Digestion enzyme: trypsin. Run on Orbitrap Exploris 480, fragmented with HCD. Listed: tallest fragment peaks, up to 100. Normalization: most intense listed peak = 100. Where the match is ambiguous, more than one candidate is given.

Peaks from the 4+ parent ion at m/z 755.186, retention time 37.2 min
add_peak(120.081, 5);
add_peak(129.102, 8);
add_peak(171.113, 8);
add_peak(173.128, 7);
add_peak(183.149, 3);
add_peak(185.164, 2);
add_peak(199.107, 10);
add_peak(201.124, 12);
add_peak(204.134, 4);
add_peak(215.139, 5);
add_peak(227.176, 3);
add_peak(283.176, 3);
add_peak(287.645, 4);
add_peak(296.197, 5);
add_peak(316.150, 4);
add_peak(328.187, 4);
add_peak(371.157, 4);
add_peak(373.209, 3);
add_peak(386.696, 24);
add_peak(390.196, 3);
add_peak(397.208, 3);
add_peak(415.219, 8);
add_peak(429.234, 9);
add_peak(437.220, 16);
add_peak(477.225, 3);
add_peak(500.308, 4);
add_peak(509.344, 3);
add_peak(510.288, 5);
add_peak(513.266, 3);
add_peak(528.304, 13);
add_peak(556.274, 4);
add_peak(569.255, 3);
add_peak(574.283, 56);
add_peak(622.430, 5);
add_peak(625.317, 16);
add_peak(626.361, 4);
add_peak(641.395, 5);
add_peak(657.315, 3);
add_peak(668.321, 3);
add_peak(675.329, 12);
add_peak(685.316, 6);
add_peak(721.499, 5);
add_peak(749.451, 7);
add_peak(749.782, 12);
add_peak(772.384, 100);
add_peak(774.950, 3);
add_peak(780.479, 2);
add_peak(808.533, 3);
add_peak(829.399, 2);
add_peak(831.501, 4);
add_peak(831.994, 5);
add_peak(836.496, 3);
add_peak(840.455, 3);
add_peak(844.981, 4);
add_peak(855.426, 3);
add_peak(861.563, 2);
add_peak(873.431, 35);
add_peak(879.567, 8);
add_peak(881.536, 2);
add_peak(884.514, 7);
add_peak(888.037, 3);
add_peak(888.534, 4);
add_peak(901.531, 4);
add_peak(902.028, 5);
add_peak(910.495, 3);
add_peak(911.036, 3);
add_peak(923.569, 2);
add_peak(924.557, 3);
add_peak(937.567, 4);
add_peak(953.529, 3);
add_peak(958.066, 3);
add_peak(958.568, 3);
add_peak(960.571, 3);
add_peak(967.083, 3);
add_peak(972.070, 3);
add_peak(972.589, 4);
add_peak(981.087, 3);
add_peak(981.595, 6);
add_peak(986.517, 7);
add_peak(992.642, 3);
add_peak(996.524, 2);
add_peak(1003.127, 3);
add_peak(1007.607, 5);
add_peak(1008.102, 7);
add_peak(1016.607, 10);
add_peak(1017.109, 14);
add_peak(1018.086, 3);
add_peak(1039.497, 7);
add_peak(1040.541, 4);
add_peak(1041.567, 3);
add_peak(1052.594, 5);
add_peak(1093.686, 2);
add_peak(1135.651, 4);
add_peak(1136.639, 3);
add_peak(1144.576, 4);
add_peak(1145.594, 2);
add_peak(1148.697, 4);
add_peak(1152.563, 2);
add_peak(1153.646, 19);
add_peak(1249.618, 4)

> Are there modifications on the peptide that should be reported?
No modifications to list.

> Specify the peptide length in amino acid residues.
Residue count: 30.

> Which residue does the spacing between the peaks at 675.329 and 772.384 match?
The difference is 97.055, which corresponds to proline (P), residue mass 97.053.

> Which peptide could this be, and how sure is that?
ISLDVLDKPATPGKLILVSAITPTPSGEGK - 99%

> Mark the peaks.
y2 204.13
y4 390.20
y5 477.23
y6 574.28
y6++ 287.65
y7 675.33
y8 772.38
y8++ 386.70
y9 873.43
y9++ 437.22
y10 986.52
y12 1144.58
b2 201.12
b4 429.23
b5 528.30
b8 884.51
b10 1052.59
b11 1153.65
b15++ 774.95
b16++ 831.50
b17++ 888.04
b18++ 937.57
b19++ 981.09
b20++ 1016.61
b22+++ 749.45
y1-H2O 129.10
y3-NH3 316.15
y6-H2O 556.27
y7-H2O 657.32
y9-H2O 855.43
b3-H2O 296.20
b5-H2O 510.29
b20-H2O++ 1007.61
b20-NH3++ 1008.10
a2 173.13
a5 500.31
int TP-CO 171.11
int TP 199.11
int IT 215.14
int LI 227.18
int PGK 283.18
int LDV 328.19
int PSGE 371.16
int SAIT 373.21
int TPTP 397.21
int SLDV 415.22
int PGKLI 509.34
int PTPSGE 569.26
int PGKLIL 622.43
b22+++ isotope 749.78
b17++ isotope 888.53
b19++ isotope 981.60
b20++ isotope 1017.11

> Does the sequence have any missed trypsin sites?
The count is 1, after K14.